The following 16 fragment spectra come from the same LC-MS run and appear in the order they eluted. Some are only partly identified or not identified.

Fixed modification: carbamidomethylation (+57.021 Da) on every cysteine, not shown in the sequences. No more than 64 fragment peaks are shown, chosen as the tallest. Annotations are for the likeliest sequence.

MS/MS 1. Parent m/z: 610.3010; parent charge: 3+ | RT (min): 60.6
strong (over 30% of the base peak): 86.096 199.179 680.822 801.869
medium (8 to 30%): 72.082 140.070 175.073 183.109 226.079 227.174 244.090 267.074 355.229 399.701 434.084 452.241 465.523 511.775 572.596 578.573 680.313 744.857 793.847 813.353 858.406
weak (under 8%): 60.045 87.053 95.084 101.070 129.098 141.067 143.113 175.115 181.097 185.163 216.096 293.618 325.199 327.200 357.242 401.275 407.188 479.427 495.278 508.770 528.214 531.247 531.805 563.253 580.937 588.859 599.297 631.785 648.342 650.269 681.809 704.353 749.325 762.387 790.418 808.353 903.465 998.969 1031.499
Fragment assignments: none
Proposed peptide: none found
Neutral mass: 1827.881 Da

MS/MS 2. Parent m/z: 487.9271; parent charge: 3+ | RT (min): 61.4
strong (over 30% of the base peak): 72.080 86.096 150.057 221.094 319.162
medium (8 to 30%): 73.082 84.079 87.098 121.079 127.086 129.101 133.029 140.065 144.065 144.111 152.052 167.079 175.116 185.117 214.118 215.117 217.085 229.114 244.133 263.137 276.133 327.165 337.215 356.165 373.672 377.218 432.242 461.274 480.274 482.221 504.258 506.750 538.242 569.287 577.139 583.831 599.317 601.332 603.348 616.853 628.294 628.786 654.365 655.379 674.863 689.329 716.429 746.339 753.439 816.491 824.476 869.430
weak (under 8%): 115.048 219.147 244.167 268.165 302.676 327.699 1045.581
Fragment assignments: 319.162 [y3 +GDK]; 432.242 [y4 +L]; 603.348 [y5 +K[+43.0058]]; 716.429 [y6 +I]; 480.274 [y9 2+ +SGV]; 601.332 [y11 2+ +IE]; 746.339 [b7]; 129.101 [y1-H2O]; 244.133 [y2-H2O]; 356.165 [b3-H2O]; 72.080 [V immonium]; 86.096 [L/I immonium]; 73.082 [V immonium isotope]; 87.098 [L/I immonium isotope]
Proposed peptide: EMIESGVIK[+43.0058]LGDK
Chance of being right: 90%
Backbone bonds with an ion: 6 of 12
Neutral mass: 1460.759 Da
Residues the ladder does not order: E1-M2, I3-E4, S5-V7, G11-K13

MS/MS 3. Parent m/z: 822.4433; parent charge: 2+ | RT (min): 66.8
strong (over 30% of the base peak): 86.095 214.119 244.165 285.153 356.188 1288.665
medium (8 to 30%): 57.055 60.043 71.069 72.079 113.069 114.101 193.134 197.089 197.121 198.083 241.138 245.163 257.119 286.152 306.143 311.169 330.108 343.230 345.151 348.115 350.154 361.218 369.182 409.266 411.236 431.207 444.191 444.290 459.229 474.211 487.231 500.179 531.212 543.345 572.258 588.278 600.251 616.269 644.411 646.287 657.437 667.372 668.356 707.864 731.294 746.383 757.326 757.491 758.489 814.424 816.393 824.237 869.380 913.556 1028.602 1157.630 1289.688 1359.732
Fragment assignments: 244.165 [y2 +PK]; 343.230 [y3 +V]; 444.290 [y4 +T]; 543.345 [y5 +V]; 757.491 [y7 +LT]; 913.556 [y9 +GV]; 731.294 [b7]; 197.089 [b2-H2O]; 869.380 [b9-H2O]; 60.043 [S immonium]; 72.079 [V immonium]; 86.095 [L/I immonium]
Proposed peptide: [+27.9949]-VSAAMENGVLTVTVPK
Chance of being right: 35%
Neutral mass: 1642.872 Da

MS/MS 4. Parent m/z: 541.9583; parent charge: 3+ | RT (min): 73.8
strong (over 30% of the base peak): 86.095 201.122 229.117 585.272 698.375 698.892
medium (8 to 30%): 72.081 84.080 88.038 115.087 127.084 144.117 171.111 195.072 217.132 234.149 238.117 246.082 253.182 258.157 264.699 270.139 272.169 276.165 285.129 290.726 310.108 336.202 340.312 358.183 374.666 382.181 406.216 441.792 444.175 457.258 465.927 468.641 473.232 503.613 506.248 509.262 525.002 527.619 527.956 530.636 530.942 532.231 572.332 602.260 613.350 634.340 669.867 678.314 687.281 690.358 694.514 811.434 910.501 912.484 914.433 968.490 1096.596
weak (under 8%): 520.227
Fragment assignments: 585.272 [y5]; 811.434 [y7 +IL]; 406.216 [y7 2+]; 910.501 [y8 +V]; 634.340 [y10 2+ +K[+43.0058]W]; 669.867 [y11 2+ +A]; 698.375 [y12 2+ +G]; 503.613 [y13 3+ +I]; 229.117 [b2 +DI]; 1096.596 [b10]; 88.038 [a1]; 201.122 [a2]; 72.081 [V immonium]; 86.095 [L/I immonium]
Proposed peptide: DIGAK[+43.0058]WVILGHSER
Chance of being right: 90%
Backbone bonds with an ion: 8 of 13
Neutral mass: 1622.853 Da
Residues the ladder does not order: K5-W6, H11-R14

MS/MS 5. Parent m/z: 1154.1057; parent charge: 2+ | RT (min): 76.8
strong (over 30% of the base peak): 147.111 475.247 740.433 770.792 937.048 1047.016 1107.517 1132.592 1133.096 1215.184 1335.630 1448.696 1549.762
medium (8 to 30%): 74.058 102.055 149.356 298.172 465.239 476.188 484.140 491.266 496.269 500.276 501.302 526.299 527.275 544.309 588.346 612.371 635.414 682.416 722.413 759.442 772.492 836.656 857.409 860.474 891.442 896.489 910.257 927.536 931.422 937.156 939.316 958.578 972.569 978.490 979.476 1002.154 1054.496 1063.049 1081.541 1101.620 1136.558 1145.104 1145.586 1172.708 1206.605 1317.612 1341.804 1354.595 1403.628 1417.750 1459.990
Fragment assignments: 147.111 [y1 +K]; 475.247 [y4 +DNV]; 588.346 [y5 +I]; 891.442 [y8 +SDT]; 978.490 [y9 +S]; 1107.517 [y10 +E]; 1206.605 [y11 +V]; 1335.630 [y12 +E]; 1448.696 [y13 +L]; 1549.762 [y14 +T]; 1047.016 [y19 2+]; 544.309 [b5]; 972.569 [b9]; 1101.620 [b10 +E]; 1317.612 [y12-H2O]; 298.172 [b3-H2O]; 526.299 [b5-H2O]; 527.275 [b5-NH3]; 740.433 [b7-H2O]; 1145.104 [p-H2O 2+]; 1145.586 [p-NH3 2+]; 102.055 [E immonium]
Proposed peptide: TLTGK[+43.0058]TITLEVESSDTIDNVK
Chance of being right: 90%
Backbone bonds with an ion: 12 of 20
Neutral mass: 2306.197 Da
Residues the ladder does not order: T1-L2, T3-K5, T6-I7, S14-T16, D18-V20

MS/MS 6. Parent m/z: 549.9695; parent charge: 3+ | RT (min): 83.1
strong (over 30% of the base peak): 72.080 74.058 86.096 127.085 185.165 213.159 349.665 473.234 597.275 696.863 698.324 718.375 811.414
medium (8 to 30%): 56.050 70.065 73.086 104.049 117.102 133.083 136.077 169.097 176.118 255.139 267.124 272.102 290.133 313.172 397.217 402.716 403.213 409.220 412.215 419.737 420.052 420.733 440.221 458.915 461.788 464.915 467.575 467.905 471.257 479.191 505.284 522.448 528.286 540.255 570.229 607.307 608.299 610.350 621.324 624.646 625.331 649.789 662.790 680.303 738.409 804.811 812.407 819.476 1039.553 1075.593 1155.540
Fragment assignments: 540.255 [y4]; 597.275 [y5 +G]; 698.324 [y6 +T]; 349.665 [y6 2+]; 811.414 [y7 +L]; 718.375 [y13 2+]; 213.159 [b2 +VL]; 680.303 [y6-H2O]; 819.476 [b8-H2O]; 185.165 [a2]; 412.215 [internal PSLN]; 70.065 [P immonium]; 72.080 [V immonium]; 86.096 [L/I immonium]
Proposed peptide: VLPSLNGK[+27.9949]LTGM[+15.9949]AFR
Chance of being right: 25%
Alternative assignments: VLPS[+27.9949]LNGKLTGM[+15.9949]AFR 10%
Same sequence; the site is what is uncertain.
Neutral mass: 1646.887 Da

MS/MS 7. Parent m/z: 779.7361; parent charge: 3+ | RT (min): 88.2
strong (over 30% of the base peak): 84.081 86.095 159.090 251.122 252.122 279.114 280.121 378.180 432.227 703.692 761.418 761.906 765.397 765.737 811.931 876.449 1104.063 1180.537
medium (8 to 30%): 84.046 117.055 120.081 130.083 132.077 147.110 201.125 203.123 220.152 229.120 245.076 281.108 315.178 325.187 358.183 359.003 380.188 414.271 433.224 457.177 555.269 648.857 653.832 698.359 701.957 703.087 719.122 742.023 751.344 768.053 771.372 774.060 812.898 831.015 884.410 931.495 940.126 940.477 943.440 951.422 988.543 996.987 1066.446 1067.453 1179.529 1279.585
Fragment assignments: 414.271 [y4]; 988.543 [y9]; 761.418 [y14 2+]; 811.931 [y15 2+ +T]; 876.449 [y16 2+ +E]; 703.692 [y18 3+ +WK[+43.0058]]; 229.120 [b2 +ID]; 812.898 [b13 2+]; 1104.063 [y19-NH3 2+]; 201.125 [a2]; 774.060 [p-NH3 3+]; 84.046 [E-H2O immonium]; 84.081 [K-NH3 immonium]; 86.095 [L/I immonium]; 120.081 [F immonium]; 159.090 [W immonium]
Proposed peptide: IDWK[+43.0058]ETPEAHVFQADLPGLK
Chance of being right: 40%
Neutral mass: 2336.186 Da

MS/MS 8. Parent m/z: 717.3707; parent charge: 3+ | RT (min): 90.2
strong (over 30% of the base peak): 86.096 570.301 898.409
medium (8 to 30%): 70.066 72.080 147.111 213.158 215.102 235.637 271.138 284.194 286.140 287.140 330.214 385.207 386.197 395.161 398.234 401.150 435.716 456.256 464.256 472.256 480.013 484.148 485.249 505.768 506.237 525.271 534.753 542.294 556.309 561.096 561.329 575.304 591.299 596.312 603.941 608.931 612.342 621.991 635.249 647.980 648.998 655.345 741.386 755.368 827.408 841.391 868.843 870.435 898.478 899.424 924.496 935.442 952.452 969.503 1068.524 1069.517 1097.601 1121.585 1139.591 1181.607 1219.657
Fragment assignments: 147.111 [y1 +K]; 841.391 [y7]; 898.409 [y8 +G]; 1068.524 [y10 +GL]; 534.753 [y10 2+]; 1181.607 [y11 +L]; 591.299 [y11 2+]; 456.256 [b4]; 612.342 [b6 +GV]; 741.386 [b7 +E]; 870.435 [b8 +E]; 435.716 [b8 2+]; 969.503 [b9 +V]; 485.249 [b9 2+]; 1139.591 [b11 +LG]; 570.301 [b11 2+]; 655.345 [b13 2+ +LG]; 952.452 [b9-NH3]; 1121.585 [b11-H2O]; 213.158 [internal VL]; 271.138 [internal NGV]; 284.194 [internal LGL]; 286.140 [internal GVE]; 72.080 [V immonium]; 86.096 [L/I immonium]
Proposed peptide: [+43.0058]-LGKNGVEEVLGLGSLSDYEK
Chance of being right: 55%
Alternative assignments: LGK[+43.0058]NGVEEVLGLGSLSDYEK 10%
Same sequence; the site is what is uncertain.
Neutral mass: 2149.090 Da

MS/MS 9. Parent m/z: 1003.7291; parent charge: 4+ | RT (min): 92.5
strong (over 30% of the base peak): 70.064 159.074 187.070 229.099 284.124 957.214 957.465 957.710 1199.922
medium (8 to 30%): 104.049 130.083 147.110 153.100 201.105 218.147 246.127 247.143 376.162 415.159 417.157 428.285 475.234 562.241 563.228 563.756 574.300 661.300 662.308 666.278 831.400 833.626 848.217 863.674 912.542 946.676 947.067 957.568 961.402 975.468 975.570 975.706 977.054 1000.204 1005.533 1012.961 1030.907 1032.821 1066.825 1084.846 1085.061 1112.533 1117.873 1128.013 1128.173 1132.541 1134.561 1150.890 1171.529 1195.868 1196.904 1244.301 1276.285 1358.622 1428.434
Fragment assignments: 147.110 [y1 +K]; 218.147 [y2 +A]; 428.285 [y4 +PL]; 1032.821 [y27 3+]; 1084.846 [y29 3+ +GV]; 1117.873 [y30 3+ +V]; 1150.890 [y31 3+ +V]; 1199.922 [y32 3+ +F]; 957.214 [y34 4+ +PM]; 187.070 [b2 +DA]; 284.124 [b3 +P]; 415.159 [b4 +M]; 562.241 [b5 +F]; 661.300 [b6 +V]; 831.400 [b22 3+]; 159.074 [a2]; 475.234 [internal PMFV]; 70.064 [P immonium]; 957.465 [y34 4+ isotope]; 957.710 [y34 4+ 2nd isotope]
Proposed peptide: DAPMFVVGVNEHEYKPELDIVSNASCTTNCLAPLAK plus a sodium ion in place of a proton (+21.982 Da), site not determined
Chance of being right: 40%
Neutral mass: 4010.887 Da

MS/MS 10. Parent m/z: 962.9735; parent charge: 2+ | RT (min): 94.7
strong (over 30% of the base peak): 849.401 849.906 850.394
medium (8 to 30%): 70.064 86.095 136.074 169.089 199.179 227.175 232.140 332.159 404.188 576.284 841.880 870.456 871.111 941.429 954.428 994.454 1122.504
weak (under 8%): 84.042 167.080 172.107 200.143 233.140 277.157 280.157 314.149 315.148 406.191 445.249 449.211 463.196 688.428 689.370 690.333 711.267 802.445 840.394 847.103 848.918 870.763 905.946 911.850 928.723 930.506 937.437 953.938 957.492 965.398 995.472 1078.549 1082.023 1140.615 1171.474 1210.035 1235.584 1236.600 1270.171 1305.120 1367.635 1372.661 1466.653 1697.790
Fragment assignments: 232.140 [y2 +GR]; 404.188 [y4 +GD]; 937.437 [y9]; 994.454 [y10 +G]; 1122.504 [y11 +Q]; 1235.584 [y12 +L]; 1697.790 [y16]; 849.401 [y16 2+]; 905.946 [y17 2+ +I]; 227.175 [b2 +II]; 689.370 [b6]; 802.445 [b7 +L]; 930.506 [b8 +Q]; 840.394 [y16-H2O 2+]; 199.179 [a2]; 314.149 [internal PSF-H2O]; 332.159 [internal PSF]; 463.196 [internal PSFM]; 576.284 [internal PSFML]; 70.064 [P immonium]; 86.095 [L/I immonium]; 849.906 [y16 2+ isotope]
Proposed peptide: IIPSFMLQGGDFTLGDGR isolated at M+1
Chance of being right: 75%
Neutral mass: 1923.932 Da (M+1 peak)

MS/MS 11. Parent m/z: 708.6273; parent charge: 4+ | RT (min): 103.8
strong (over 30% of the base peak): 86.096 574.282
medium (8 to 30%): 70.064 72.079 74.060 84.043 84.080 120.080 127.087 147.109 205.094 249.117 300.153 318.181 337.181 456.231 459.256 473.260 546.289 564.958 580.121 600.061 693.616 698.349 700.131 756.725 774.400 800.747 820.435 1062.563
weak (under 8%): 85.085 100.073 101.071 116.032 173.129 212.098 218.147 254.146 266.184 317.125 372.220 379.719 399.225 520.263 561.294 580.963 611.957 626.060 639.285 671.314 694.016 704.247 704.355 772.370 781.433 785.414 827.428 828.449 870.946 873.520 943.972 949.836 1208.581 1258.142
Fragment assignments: 74.060 [y1 2+ +K]; 218.147 [y2 +A]; 459.256 [y5 +GPS]; 574.282 [y6 +D]; 337.181 [y7 2+ +V]; 774.400 [y8 +T]; 473.260 [y9 2+ +K[+43.0058]]; 205.094 [b2 +FG]; 318.181 [b3 +I]; 546.289 [b5 +VE]; 943.972 [b18 2+]; 820.435 [b16-H2O 2+]; 870.946 [b17-H2O 2+]; 704.355 [p-NH3 4+]; 300.153 [internal EGL]; 399.225 [internal GIVE]; 70.064 [P immonium]; 72.079 [V immonium]; 84.043 [E-H2O immonium]; 84.080 [K-NH3 immonium]; 86.096 [L/I immonium]; 101.071 [Q immonium]; 120.080 [F immonium]
Proposed peptide: FGIVEGLMTTVHSITATQK[+43.0058]TVDGPSAK
Chance of being right: 40%
Neutral mass: 2830.480 Da

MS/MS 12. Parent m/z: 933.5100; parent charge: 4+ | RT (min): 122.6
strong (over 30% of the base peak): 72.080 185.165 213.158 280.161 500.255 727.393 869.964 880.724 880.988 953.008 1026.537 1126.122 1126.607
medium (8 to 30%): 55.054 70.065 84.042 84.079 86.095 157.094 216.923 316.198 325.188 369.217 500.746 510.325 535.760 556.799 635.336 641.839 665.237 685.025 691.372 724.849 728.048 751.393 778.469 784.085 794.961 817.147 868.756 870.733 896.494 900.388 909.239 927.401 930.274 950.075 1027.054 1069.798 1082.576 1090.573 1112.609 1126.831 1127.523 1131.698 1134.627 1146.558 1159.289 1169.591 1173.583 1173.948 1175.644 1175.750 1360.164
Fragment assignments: 953.008 [y17 2+]; 1026.537 [y18 2+ +F]; 1090.573 [y19 2+ +Q]; 727.393 [y19 3+]; 784.085 [y21 3+ +VA]; 213.158 [b2 +VL]; 510.325 [b5 +PSI]; 641.839 [b12 2+]; 691.372 [b13 2+ +V]; 185.165 [a2]; 70.065 [P immonium]; 72.080 [V immonium]; 84.042 [E-H2O immonium]; 86.095 [L/I immonium]
Proposed peptide: VLPSIGNEVMK[+43.0058]AVVAQFNADQLLTDRPHVSALVR
Chance of being right: 30%
Neutral mass: 3730.011 Da

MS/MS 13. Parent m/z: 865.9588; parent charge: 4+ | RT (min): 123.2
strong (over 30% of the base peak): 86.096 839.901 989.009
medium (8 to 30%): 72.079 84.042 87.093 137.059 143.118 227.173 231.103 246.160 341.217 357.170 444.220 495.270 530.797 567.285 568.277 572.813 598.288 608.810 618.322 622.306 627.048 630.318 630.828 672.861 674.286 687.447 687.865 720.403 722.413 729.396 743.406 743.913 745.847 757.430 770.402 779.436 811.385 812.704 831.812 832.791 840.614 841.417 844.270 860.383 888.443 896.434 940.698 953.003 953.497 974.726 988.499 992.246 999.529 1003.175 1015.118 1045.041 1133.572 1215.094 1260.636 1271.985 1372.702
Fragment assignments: 246.160 [y2 +AR]; 687.447 [y6]; 1133.572 [y10]; 567.285 [y10 2+]; 811.385 [y14 2+]; 839.901 [y15 2+ +G]; 896.434 [y16 2+ +L]; 953.003 [y17 2+ +I]; 988.499 [y18 2+ +A]; 1045.041 [y19 2+ +I]; 341.217 [b3 +VLQ]; 618.322 [b5 +NY]; 572.813 [b9 2+]; 630.318 [b10 2+ +D]; 1372.702 [b11 +I]; 743.406 [b12 2+ +I]; 999.529 [b8-NH3]; 770.402 [b13-NH3 2+]; 227.173 [internal II]; 72.079 [V immonium]; 86.096 [L/I immonium]; 743.913 [b12 2+ isotope]; 953.497 [y17 2+ isotope]; 989.009 [y18 2+ isotope]
Proposed peptide: VLQNYK[+43.0058]NLQDIIAILGMDELSEDDKLTVAR
Chance of being right: 35%
Neutral mass: 3459.806 Da

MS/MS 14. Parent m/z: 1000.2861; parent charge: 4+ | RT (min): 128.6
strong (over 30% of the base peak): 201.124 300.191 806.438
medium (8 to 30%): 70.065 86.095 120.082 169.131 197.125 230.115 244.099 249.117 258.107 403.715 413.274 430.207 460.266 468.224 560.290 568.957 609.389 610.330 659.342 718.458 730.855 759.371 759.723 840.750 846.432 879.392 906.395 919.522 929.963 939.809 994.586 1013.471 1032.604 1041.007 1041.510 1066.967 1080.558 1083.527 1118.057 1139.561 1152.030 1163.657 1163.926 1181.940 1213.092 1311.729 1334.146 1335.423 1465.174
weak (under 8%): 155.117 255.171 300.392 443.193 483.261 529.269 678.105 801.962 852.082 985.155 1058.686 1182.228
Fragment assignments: 610.330 [y6]; 806.438 [y8 +PV]; 919.522 [y9 +L]; 460.266 [y9 2+]; 1032.604 [y10 +I]; 1163.657 [y11 +M]; 840.750 [y23 3+]; 201.124 [b2 +SL]; 300.191 [b3 +V]; 413.274 [b4 +L]; 609.389 [b6 +PV]; 230.115 [internal QE-CO]; 258.107 [internal QE]; 430.207 [internal PAFN]; 70.065 [P immonium]; 86.095 [L/I immonium]; 120.082 [F immonium]
Proposed peptide: SLVLPVPAFNVINGGSHAGNK[+43.0058]LAMQEFMILPVGASTFK
Chance of being right: 30%
Neutral mass: 3997.115 Da

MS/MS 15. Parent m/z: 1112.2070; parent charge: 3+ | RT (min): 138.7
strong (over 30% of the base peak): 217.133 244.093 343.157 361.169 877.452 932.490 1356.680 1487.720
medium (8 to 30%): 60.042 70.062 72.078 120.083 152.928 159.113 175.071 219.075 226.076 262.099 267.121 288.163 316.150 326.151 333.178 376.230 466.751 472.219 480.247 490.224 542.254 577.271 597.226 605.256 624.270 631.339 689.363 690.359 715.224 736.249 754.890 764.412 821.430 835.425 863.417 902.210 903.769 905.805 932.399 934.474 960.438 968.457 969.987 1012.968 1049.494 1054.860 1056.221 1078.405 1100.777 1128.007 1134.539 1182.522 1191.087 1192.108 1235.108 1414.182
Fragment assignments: 835.425 [y7]; 932.490 [y8 +P]; 466.751 [y8 2+]; 754.890 [y13 2+]; 934.474 [y16 2+ +DPF]; 1134.539 [y19 2+ +DVW]; 1191.087 [y20 2+ +L]; 1356.680 [y23 2+ +PFS]; 1414.182 [y24 2+ +D]; 1487.720 [y25 2+ +F]; 175.071 [b2 +SS]; 262.099 [b3 +S]; 361.169 [b4 +V]; 1182.522 [b11]; 244.093 [b3-H2O]; 343.157 [b4-H2O]; 490.224 [b5-H2O]; 605.256 [b6-H2O]; 1049.494 [b10-H2O]; 333.178 [a4]; 316.150 [internal SLD]; 70.062 [P immonium]; 72.078 [V immonium]; 120.083 [F immonium]
Proposed peptide: SSSVFDPFSLDVWDPFKDFSVPFPSELSR
Chance of being right: 40%
Neutral mass: 3333.599 Da

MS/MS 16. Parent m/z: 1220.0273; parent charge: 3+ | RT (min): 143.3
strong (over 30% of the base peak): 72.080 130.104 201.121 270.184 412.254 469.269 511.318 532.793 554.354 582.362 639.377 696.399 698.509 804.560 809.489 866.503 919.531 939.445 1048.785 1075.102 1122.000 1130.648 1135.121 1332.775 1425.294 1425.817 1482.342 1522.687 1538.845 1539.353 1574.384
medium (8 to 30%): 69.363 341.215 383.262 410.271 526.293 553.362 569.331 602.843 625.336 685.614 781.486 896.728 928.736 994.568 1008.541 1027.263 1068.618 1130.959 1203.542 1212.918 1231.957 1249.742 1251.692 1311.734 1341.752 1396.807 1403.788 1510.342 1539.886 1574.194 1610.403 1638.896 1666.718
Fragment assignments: none
Proposed peptide: not identified
Neutral mass: 3657.060 Da

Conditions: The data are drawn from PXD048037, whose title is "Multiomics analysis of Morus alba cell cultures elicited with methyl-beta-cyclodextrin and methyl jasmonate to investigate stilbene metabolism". The sample was sourced from Morus alba. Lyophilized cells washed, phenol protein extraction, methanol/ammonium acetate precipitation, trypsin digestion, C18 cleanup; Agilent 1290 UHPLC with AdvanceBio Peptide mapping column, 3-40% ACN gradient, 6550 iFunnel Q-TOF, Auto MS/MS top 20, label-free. Experimental condition: material: suspension culture cells; extract: total protein, phenol extraction, tryptic digest. Digest: trypsin. Mass spectrometer: 6550 iFunnel Q-TOF LC/MS. Fragmentation method: CID.